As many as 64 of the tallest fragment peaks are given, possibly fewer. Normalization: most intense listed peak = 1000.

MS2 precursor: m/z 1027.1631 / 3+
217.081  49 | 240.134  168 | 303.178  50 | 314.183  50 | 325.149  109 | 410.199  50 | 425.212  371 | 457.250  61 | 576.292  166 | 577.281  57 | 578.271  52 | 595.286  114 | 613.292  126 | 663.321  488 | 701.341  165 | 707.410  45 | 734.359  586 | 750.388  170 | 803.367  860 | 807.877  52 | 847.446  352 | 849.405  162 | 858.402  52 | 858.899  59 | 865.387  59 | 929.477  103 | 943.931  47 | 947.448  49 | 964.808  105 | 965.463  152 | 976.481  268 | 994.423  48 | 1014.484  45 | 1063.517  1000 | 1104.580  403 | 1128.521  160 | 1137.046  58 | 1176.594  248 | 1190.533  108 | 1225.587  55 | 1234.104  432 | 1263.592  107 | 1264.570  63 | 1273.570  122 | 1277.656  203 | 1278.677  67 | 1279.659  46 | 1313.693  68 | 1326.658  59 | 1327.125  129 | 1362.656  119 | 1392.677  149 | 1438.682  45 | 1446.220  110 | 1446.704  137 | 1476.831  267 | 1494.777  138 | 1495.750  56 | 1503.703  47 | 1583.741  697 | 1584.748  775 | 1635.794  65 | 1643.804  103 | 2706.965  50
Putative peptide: STPAAGQPPHLTSAQDQDTISELASC[Carbamidomethyl]LQR
Reliability: almost certain, 99%
Modified residues: carbamidomethylation on C26 | Formula: C127H207N39O48S | Cleavages seen: 15 of 28 | Protein: DNA replication factor Cdt1 (CDT1, Q9H211) | Residues the ladder does not order: S1-T2, P3-A5, G6-Q7, H10-Q15, D16-Q17, C26-L27, Q28-R29
Explained peaks: 303.178 (y2) | 576.292 (y4) | 663.321 (y5) | 734.359 (y6) | 847.446 (y7) | 976.481 (y8) | 1063.517 (y9) | 1176.594 (y10) | 1277.656 (y11) | 1392.677 (y12) | 1635.794 (y14) | 1137.046 (y20++) | 1234.104 (y22++) | 1326.658 (y24++) | 1446.220 (y27++) | 613.292 (b7) | 1503.703 (y13-NH3) | 1128.521 (y20-NH3++) | 1225.587 (y22-NH3++) | 410.199 (b5-H2O) | 595.286 (b7-H2O) | 943.931 (b19-NH3++) | 217.081 (int DT) | 240.134 (int PAA) | 425.212 (int PAAGQ)

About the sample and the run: Species sampled: Homo sapiens. Digestion enzyme: trypsin. Peptides were fragmented with HCD.